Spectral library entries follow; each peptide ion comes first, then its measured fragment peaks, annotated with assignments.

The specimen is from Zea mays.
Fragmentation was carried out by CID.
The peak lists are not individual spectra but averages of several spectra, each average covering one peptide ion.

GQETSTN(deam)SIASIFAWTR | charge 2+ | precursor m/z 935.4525
[416.17,0.58] b(4)+
[417.17,0.15] b(4)+ isotope
[431.20,0.18]
[462.24,0.45] y(3)+
[533.27,0.18] y(4)+
[534.28,0.23]
[569.22,0.23]
[590.27,0.24]
[605.25,0.17]
[635.33,0.34]
[654.32,0.18]
[680.34,0.83] y(5)+
[703.35,0.28]
[711.32,0.25]
[733.31,0.11]
[753.39,0.43]
[769.38,0.14] y(14)-H2O++
[770.41,0.59]
[778.39,0.21] y(14)++
[779.38,0.26]
[780.28,0.28]
[791.28,0.26]
[793.42,0.38] y(6)+
[804.38,0.22]
[804.90,0.35]
[807.30,0.24]
[824.43,0.22]
[842.90,0.37] y(15)++
[844.07,0.17]
[862.30,0.14]
[877.41,0.12]
[880.46,0.63] y(7)+
[882.43,0.29]
[893.36,0.31]
[901.38,0.20] b(9)-H2O+
[910.42,0.15]
[917.43,0.24]
[917.94,0.32]
[926.46,1.00]
[927.44,0.31]
[951.48,0.59] y(8)+
[1030.49,0.14]
[1064.58,0.27] y(9)+
[1065.58,0.29] y(9)+ isotope
[1079.45,0.29]
[1082.51,0.74]
[1083.50,0.30]
[1266.63,0.33] y(11)+
[1367.67,0.16] y(12)+
[1368.68,0.17] y(12)+ isotope
[1380.68,0.20]
Certainty: 0.99